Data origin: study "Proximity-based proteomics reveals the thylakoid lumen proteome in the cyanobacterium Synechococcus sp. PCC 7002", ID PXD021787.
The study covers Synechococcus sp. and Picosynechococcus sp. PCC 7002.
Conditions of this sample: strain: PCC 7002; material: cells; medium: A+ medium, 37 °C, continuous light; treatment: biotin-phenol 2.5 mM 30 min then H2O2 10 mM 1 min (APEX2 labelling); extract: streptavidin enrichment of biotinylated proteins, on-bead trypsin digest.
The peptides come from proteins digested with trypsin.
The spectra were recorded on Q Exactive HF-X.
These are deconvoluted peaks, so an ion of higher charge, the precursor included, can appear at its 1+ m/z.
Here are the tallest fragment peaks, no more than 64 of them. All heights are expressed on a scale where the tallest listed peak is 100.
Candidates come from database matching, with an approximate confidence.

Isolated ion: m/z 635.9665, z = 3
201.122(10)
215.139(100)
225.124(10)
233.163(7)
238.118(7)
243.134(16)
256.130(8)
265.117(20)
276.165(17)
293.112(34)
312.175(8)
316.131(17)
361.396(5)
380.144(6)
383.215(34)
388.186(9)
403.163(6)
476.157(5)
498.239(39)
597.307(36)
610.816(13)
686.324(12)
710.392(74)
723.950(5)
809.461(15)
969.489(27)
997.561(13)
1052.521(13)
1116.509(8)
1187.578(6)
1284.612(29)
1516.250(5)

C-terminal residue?
R = arginine.

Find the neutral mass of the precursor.
Taking the proton mass 1.00728 off the m/z and then multiplying by 3 gives 1904.878 Da.

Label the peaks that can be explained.
312.175 (y2 +HR), 383.215 (y3 +A), 498.239 (y4 +D), 597.307 (y5 +V), 710.392 (y6 +L), 809.461 (y7 +V), 969.489 (y8 +C(+57.02)), 1116.509 (y9 +M(+15.99)), 1187.578 (y10 +A), 1284.612 (y11 +P), 686.324 (y12(2+) +S), 243.134 (b2 +EI), 1052.521 (y9-64), 225.124 (b2-18), 388.186 (b3-18), 215.139 (a2), 265.117 (YE-28 internal), 293.112 (YE internal), 316.131 (PAM(+15.99) internal), 380.144 (YES internal), 403.163 (SPAM(+15.99) internal), 476.157 (PAM(+15.99)C(+57.02) internal)

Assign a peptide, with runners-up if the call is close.
EIYESPAM(+15.99)C(+57.02)VLVDAHR
Estimated confidence: almost certain, 99%

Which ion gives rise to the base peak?
That peak, m/z 215.139, is a2: the first 2 residues (EI), charge 1+, minus CO.